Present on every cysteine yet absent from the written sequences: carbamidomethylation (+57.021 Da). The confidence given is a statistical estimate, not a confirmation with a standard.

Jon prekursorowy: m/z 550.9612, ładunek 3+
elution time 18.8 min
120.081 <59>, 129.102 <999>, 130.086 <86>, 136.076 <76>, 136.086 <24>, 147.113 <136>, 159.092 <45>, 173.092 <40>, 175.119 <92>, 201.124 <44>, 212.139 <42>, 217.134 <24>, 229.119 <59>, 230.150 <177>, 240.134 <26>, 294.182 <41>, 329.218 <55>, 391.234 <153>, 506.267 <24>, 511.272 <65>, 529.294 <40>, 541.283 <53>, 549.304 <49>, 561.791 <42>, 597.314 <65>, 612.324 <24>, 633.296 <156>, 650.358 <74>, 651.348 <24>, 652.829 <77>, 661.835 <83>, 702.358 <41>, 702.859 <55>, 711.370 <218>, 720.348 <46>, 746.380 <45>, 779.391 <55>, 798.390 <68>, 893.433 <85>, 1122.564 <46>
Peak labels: {"120.081": "immonium F", "129.102": "y1-H2O", "130.086": "y1-NH3", "147.113": "y1", "173.092": "internal AT", "201.124": "internal VE-CO", "212.139": "b2-H2O", "229.119": "internal VE", "230.150": "b2", "294.182": "y2", "329.218": "b3", "391.234": "y3", "511.272": "y9^2", "529.294": "b5", "549.304": "y5", "561.791": "y10^2", "597.314": "y11^2", "612.324": "b6-H2O", "650.358": "y6", "652.829": "y12-H2O^2", "661.835": "y12^2", "702.358": "y13-H2O^2", "702.859": "y13-NH3^2", "711.370": "y13^2", "779.391": "y7", "893.433": "y8", "1122.564": "y10"}
Leading candidate: TKVEATKNETSAPFK
Est. probability: 99%
PTMs: none; Calculated monoisotopic mass: 1649.8625 Da; Explained intensity: 81%; Protein's organism: Homo sapiens; Measured neutral mass: 1649.862 Da; Residues the ladder does not order: T1-K2, S11-A12

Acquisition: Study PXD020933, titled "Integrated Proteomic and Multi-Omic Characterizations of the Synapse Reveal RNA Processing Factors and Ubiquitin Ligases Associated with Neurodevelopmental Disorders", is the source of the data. The study's record names Homo sapiens and Mus musculus. Experimental condition: strain: hiPSC-derived induced neurons; material: induced neurons; time: 3 weeks; extract: postsynaptic density fraction. The sample was digested using trypsin. The measurements used Q Exactive as the mass spectrometer and HCD for fragmentation.